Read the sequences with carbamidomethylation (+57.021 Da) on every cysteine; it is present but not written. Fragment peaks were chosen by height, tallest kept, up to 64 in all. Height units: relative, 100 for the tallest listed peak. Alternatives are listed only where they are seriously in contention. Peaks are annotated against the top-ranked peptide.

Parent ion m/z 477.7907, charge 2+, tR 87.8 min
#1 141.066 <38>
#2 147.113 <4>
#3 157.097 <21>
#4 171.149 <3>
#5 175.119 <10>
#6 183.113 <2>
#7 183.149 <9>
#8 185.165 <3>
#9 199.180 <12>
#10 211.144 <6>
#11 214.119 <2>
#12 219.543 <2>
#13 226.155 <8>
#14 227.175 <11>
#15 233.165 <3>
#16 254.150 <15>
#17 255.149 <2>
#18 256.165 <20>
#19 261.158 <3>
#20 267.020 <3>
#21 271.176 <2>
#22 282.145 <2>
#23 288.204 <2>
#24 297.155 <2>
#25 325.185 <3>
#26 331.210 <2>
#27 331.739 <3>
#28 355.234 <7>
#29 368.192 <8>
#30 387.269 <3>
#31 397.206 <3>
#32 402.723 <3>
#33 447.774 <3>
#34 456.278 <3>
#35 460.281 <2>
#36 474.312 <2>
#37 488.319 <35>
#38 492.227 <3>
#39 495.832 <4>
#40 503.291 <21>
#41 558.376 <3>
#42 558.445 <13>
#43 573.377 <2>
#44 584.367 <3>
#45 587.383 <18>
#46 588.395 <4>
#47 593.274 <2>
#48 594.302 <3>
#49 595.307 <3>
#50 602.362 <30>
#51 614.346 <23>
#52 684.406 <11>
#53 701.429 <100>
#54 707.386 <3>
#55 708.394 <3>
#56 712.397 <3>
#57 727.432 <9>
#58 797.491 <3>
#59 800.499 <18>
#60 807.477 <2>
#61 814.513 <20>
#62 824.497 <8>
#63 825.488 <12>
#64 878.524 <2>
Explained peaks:
175.119	y1 +R
288.204	y2 +I
387.269	y3 +V
488.319	y4 +T
587.383	y5 +V
701.429	y6 +N
814.513	y7 +L
141.066	b1 +[+43.0058]-P
254.150	b2 +L
368.192	b3 +N
271.176	y2-17
684.406	y6-17
797.491	y7-17
226.155	a2
214.119	int NV
Best candidate: [+43.0058]-PLNVTVIR, 99%
Calculated monoisotopic mass: 953.5658 Da
Mass error: +1.1 ppm
Intensity explained: 47%
Cleavages seen: 7 of 7
Organism: Homo sapiens
Order not shown by the fragments: none

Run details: Species of origin: Homo sapiens. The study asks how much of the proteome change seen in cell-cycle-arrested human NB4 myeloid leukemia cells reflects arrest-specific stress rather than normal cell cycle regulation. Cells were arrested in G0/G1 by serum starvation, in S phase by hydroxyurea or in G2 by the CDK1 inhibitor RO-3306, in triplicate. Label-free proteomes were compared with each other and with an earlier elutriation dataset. Conditions of this sample: strain: NB4; material: cells; medium: RPMI-1640; method: label-free nanoLC-MS/MS, Q Exactive, Top10 HCD. The enzyme used for digestion was trypsin. Note that fragmentation was by HCD.